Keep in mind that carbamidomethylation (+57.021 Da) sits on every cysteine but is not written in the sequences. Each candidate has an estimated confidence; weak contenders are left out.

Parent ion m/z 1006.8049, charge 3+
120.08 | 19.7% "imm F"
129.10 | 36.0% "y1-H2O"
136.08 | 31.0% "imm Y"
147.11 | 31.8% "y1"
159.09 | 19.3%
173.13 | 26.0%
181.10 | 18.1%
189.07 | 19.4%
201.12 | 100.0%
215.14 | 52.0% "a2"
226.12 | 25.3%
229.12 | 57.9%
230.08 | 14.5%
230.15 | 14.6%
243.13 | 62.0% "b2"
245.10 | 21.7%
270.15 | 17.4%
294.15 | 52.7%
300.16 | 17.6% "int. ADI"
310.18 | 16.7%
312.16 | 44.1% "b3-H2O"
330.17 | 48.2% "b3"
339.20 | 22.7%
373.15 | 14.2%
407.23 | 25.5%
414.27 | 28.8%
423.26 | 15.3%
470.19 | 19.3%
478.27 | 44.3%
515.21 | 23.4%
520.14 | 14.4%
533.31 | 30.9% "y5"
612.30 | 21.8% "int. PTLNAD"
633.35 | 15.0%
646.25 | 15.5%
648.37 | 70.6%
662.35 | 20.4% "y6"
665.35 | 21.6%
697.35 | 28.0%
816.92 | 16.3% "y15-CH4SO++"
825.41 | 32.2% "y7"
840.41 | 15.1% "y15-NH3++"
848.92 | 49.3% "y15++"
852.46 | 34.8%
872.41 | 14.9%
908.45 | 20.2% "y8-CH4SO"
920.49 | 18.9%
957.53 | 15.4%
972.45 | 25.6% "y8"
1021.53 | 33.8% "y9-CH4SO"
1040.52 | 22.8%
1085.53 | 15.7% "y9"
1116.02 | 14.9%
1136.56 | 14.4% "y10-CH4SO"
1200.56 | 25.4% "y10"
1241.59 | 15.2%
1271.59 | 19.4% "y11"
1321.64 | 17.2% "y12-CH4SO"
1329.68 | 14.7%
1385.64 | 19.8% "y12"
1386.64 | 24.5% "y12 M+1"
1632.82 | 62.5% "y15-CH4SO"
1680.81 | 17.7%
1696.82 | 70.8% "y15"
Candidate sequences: {"LESLSFMGEDNVPTLNADIM(+15.99)YESGNKK": "probable"}
Calculated monoisotopic mass: 3017.3998 Da | Share of listed intensity explained: 49% | Bonds covered: 12 of 26 | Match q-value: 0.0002 | Measured neutral mass: 3017.393 Da | Order taken from the database: L1-E2, L4-V12, P13-L15, S23-K26
Likely interfering peptide: WNKPSCVLICEDDYSNGMGFPQIYK [z=3] - y2 310.18, y3 423.26, y5 648.37, y7 852.46, b7 872.41, y9 1040.52, y11 1241.59

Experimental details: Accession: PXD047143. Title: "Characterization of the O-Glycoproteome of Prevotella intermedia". Material from Prevotella intermedia ATCC 25611 = DSM 20706 was analysed. Sample conditions: strain: ATCC 25611. The proteins underwent trypsin digestion. MS/MS acquired on Orbitrap Fusion Lumos.